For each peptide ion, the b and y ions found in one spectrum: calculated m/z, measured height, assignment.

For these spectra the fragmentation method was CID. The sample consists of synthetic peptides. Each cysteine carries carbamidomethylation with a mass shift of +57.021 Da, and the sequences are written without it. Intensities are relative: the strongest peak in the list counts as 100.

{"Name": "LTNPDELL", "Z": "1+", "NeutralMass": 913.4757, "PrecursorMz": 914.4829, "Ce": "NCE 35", "mz": [329.182, 541.262, 586.308, 670.304, 700.351, 783.388, 801.399], "rel": [3, 9, 84, 45, 36, 100, 2], "assignment": ["b3", "b5", "y5", "b6", "y6", "b7", "y7"]}

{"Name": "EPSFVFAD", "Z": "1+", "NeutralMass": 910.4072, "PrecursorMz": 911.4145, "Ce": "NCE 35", "mz": [314.135, 352.150, 451.219, 461.203, 560.271, 598.287, 685.319, 707.340, 778.377], "rel": [2, 2, 5, 5, 50, 5, 5, 65, 100], "assignment": ["b3", "y3", "y4", "b4", "b5", "y5", "y6", "b6", "b7"]}

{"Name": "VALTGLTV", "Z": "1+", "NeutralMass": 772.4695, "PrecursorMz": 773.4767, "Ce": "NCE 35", "mz": [385.245, 442.266, 490.287, 555.350, 603.371, 656.398, 674.408], "rel": [9, 20, 22, 100, 26, 53, 5], "assignment": ["b4", "b5", "y5", "b6", "y6", "b7", "y7"]}

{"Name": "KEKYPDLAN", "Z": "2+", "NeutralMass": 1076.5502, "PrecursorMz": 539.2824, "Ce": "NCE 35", "mz": [204.098, 258.145, 317.182, 381.195, 386.240, 410.714, 432.209, 437.737, 473.256, 475.235, 529.262, 549.303, 646.356, 692.325, 761.383, 820.420, 874.467, 945.504, 949.463], "rel": [7, 7, 9, 5, 17, 3, 3, 14, 100, 3, 56, 22, 3, 19, 22, 15, 20, 31, 31], "assignment": ["y2", "b2", "y3", "b6^2", "b3", "y7^2", "y4", "b7^2", "b8^2", "y8^2", "y5", "b4", "b5", "y6", "b6", "y7", "b7", "b8", "y8"]}

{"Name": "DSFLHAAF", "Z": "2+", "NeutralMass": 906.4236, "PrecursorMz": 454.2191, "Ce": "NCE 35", "mz": [166.086, 203.066, 223.113, 237.123, 308.160, 350.135, 353.190, 371.680, 396.706, 445.219, 463.219, 558.303, 600.278, 671.315, 705.372, 742.352], "rel": [67, 12, 3, 4, 2, 7, 16, 15, 3, 72, 2, 23, 6, 5, 32, 100], "assignment": ["y1", "b2", "y4^2", "y2", "y3", "b3", "y6^2", "b7^2", "y7^2", "y4", "b4", "y5", "b5", "b6", "y6", "b7"]}

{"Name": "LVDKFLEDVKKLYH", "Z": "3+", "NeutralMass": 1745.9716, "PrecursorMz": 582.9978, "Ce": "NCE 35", "mz": [213.160, 216.616, 228.644, 319.140, 328.187, 344.711, 358.721, 394.245, 423.242, 432.224, 451.758, 456.282, 480.755, 516.280, 530.290, 560.319, 572.822, 603.350, 646.356, 658.385, 688.414, 710.403, 714.927, 716.434, 767.917, 787.482, 796.458, 817.451, 845.477, 902.509, 960.504, 1059.572], "rel": [7, 1, 4, 7, 4, 21, 3, 94, 7, 9, 13, 6, 13, 34, 100, 40, 19, 13, 39, 9, 13, 36, 7, 9, 90, 4, 48, 22, 16, 3, 43, 9], "assignment": ["b2", "y3^2", "b4^2", "y2", "b3", "y5^2", "b6^2", "y6^2", "b7^2", "y3", "y7^2", "b4", "b8^2", "y8^2", "b9^2", "y4", "y9^2", "b5", "y10^2", "b11^2", "y5", "y11^2", "b12^2", "b6", "y12^2", "y6", "b13^2", "y13^2", "b7", "y7", "b8", "b9"]}

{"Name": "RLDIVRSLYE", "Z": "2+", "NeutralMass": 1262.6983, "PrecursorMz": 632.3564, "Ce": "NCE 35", "mz": [270.192, 311.124, 377.240, 385.219, 420.756, 477.298, 498.303, 558.830, 597.372, 667.341, 753.473, 766.409, 879.493, 994.520, 1107.604], "rel": [7, 12, 17, 81, 11, 17, 10, 61, 12, 4, 1, 8, 100, 15, 12], "assignment": ["b2", "y2", "b6^2", "b3", "b7^2", "b8^2", "b4", "b9^2", "b5", "y5", "b6", "y6", "y7", "y8", "y9"]}

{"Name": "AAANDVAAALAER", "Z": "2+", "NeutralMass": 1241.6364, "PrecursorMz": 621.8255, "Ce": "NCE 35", "mz": [214.119, 304.162, 328.162, 375.199, 443.188, 488.283, 515.270, 542.257, 550.788, 559.320, 586.307, 613.294, 630.357, 684.331, 701.394, 755.368, 800.462, 868.452, 915.489, 939.489, 1029.532, 1068.532, 1100.569], "rel": [2, 12, 3, 39, 13, 33, 3, 30, 19, 40, 2, 31, 43, 11, 100, 18, 30, 24, 17, 11, 12, 4, 4], "assignment": ["b3", "y2", "b4", "y3", "b5", "y4", "y10^2", "b6", "y11^2", "y5", "y12^2", "b7", "y6", "b8", "y7", "b9", "y8", "b10", "y9", "b11", "y10", "b12", "y11"]}

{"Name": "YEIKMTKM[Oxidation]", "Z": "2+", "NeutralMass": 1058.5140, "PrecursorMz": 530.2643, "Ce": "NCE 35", "mz": [166.053, 263.622, 267.650, 293.113, 294.148, 327.669, 383.694, 384.211, 395.196, 406.197, 447.741, 448.733, 534.292, 654.331, 665.333, 766.380, 767.415, 894.475, 896.458], "rel": [36, 3, 2, 91, 26, 6, 3, 64, 20, 12, 26, 18, 5, 59, 21, 24, 100, 61, 6], "assignment": ["y1", "y4^2", "b4^2", "b2", "y2", "y5^2", "b6^2", "y6^2", "y3", "b3", "b7^2", "y7^2", "b4", "y5", "b5", "b6", "y6", "b7", "y7"]}

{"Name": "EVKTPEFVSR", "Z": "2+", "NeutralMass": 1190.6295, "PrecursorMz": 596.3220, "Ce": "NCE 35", "mz": [175.119, 357.213, 418.219, 458.261, 465.750, 482.267, 508.288, 509.266, 531.801, 555.314, 684.356, 734.383, 831.425, 835.431, 930.493, 963.526], "rel": [4, 4, 8, 12, 4, 48, 12, 8, 28, 16, 4, 100, 4, 40, 8, 4], "assignment": ["y1", "b3", "y7^2", "b4", "b8^2", "y8^2", "y4", "b9^2", "y9^2", "b5", "b6", "y6", "b7", "y7", "b8", "y8"]}

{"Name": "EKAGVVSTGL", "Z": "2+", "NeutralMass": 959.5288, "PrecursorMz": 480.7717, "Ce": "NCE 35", "mz": [189.123, 243.140, 258.145, 290.171, 292.674, 329.182, 377.203, 415.224, 416.250, 575.340, 584.340, 632.361, 671.372, 703.398, 772.420, 829.441], "rel": [19, 2, 3, 15, 8, 2, 100, 27, 8, 1, 16, 5, 5, 14, 6, 9], "assignment": ["y2", "b5^2", "b2", "y3", "b6^2", "b3", "y4", "b9^2", "y9^2", "y6", "b6", "y7", "b7", "y8", "b8", "b9"]}

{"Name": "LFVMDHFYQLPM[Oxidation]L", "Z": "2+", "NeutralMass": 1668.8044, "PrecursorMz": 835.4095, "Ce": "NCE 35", "mz": [279.137, 376.190, 489.274, 591.276, 617.333, 647.818, 696.344, 705.333, 769.862, 778.867, 780.396, 890.423, 1053.486, 1181.545, 1294.629, 1310.591], "rel": [2, 66, 15, 1, 5, 1, 3, 5, 22, 1, 3, 2, 11, 19, 100, 1], "assignment": ["y2", "y3", "y4", "b9^2", "y5", "b10^2", "b11^2", "y11^2", "b12^2", "y12^2", "y6", "b7", "b8", "b9", "b10", "y10"]}

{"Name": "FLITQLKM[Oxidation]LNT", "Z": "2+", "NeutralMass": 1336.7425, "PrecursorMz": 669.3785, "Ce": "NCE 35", "mz": [234.108, 261.160, 374.244, 475.292, 494.228, 496.286, 539.302, 552.828, 595.844, 603.350, 609.849, 622.323, 716.434, 735.407, 844.529, 863.466, 964.513, 991.565, 1077.597, 1104.649], "rel": [8, 12, 8, 5, 3, 6, 14, 23, 18, 14, 100, 26, 23, 17, 6, 8, 18, 8, 8, 42], "assignment": ["y2", "b2", "b3", "b4", "y4", "b8^2", "y9^2", "b9^2", "y10^2", "b5", "b10^2", "y5", "b6", "y6", "b7", "y7", "y8", "b8", "y9", "b9"]}

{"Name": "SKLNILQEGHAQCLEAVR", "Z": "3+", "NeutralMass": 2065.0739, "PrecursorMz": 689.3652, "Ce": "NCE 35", "mz": [216.134, 274.187, 294.179, 329.218, 345.224, 443.261, 474.267, 542.272, 556.345, 560.809, 570.783, 587.351, 596.328, 635.304, 660.357, 669.429, 699.333, 740.372, 747.382, 755.875, 796.914, 797.488, 812.417, 861.436, 869.439, 875.440, 896.954, 926.531, 946.477, 983.552, 1083.536, 1120.611, 1140.558, 1269.600, 1397.659], "rel": [5, 1, 2, 5, 5, 3, 5, 5, 8, 7, 19, 6, 5, 7, 11, 5, 4, 2, 14, 61, 2, 4, 20, 7, 57, 15, 3, 100, 20, 2, 2, 2, 4, 2, 1], "assignment": ["b2", "y2", "y5^2", "b3", "y3", "b4", "y4", "y9^2", "b5", "b10^2", "y10^2", "y5", "b11^2", "y11^2", "b12^2", "b6", "y12^2", "b13^2", "y6", "y13^2", "b14^2", "b7", "y14^2", "b15^2", "y15^2", "y7", "b16^2", "b8", "y8", "b9", "y9", "b10", "y10", "y11", "y12"]}